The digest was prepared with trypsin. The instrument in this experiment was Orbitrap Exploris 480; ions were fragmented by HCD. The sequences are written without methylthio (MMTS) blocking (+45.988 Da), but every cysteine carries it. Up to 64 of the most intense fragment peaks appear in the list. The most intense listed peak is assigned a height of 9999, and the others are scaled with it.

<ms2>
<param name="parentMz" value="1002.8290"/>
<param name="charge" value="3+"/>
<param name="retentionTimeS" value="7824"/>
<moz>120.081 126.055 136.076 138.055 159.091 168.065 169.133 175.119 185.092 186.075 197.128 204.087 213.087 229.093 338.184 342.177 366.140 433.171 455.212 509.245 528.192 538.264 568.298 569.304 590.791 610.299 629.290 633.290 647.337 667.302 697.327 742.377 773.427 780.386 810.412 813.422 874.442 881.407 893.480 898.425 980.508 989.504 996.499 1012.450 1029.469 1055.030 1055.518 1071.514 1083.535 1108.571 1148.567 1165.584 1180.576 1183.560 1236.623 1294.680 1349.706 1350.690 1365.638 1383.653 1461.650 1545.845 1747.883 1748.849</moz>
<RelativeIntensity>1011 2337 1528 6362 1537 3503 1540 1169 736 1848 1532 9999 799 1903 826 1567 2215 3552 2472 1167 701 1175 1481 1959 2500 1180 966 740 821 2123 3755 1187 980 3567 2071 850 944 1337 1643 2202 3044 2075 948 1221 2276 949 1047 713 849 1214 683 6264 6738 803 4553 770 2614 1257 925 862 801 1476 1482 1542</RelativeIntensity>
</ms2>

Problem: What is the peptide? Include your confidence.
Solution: NNINIDDVMPYGDPVLAGQSIIEEAYR
Confidence: 0.99

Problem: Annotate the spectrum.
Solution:
y1: 175.119
y2: 338.184
y4: 538.264
y5: 667.302
y6: 780.386
y7: 893.480
y8: 980.508
y9: 1108.571
y10: 1165.584
y11: 1236.623
y12: 1349.706
y14: 1545.845
y14^2: 773.427
y18^2: 989.504
y19^2: 1055.030
b2: 229.093
b3: 342.177
b5: 569.304
b8: 898.425
b9: 1029.469
b13: 1461.650
y10-NH3: 1148.567
y11-NH3^2: 610.299
b8-NH3: 881.407
b9-NH3: 1012.450
int. PV-CO: 169.133
int. DP-CO: 185.092
int. PV: 197.128
int. DP: 213.087
int. PYGD: 433.171
int. PYGDPV: 629.290
Y immonium: 136.076